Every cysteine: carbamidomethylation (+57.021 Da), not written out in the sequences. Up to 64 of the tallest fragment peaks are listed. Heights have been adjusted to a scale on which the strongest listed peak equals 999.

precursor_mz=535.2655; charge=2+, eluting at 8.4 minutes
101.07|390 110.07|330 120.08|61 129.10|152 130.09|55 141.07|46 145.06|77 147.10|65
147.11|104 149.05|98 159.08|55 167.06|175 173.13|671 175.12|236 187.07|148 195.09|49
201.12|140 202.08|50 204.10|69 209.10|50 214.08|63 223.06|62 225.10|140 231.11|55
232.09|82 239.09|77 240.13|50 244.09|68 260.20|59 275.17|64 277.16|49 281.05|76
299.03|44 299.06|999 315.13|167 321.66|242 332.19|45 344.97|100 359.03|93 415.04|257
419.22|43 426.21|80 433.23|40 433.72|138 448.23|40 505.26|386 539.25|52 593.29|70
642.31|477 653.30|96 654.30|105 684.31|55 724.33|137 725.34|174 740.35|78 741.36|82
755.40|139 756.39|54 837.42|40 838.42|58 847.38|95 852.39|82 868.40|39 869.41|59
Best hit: ADQLHGCLR (prob. 0.99)
Elemental formula: C43H72N16O14S | Calculated monoisotopic mass: 1068.5135 Da | Cleavages seen: 6 of 8 | Neutral mass: 1068.516 Da | Order not fixed by the main ion series: A1-D2, C7-L8
Labelled peaks: 175.12: y1, 448.23: y3, 505.26: y4, 642.31: y5, 321.66: y5++, 755.40: y6, 187.07: b2, 315.13: b3, 433.72: y7-NH3++, 159.08: a2, 101.07: immonium Q, 110.07: immonium H

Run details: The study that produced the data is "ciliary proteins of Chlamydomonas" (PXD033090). Organism of origin: Chlamydomonas reinhardtii. Recorded for this sample: strain: 21gr (CC-1690, mt+); genotype: wild type; material: cilia. Proteins were subjected to digestion with trypsin. Instrument and fragmentation method: Q Exactive HF, HCD.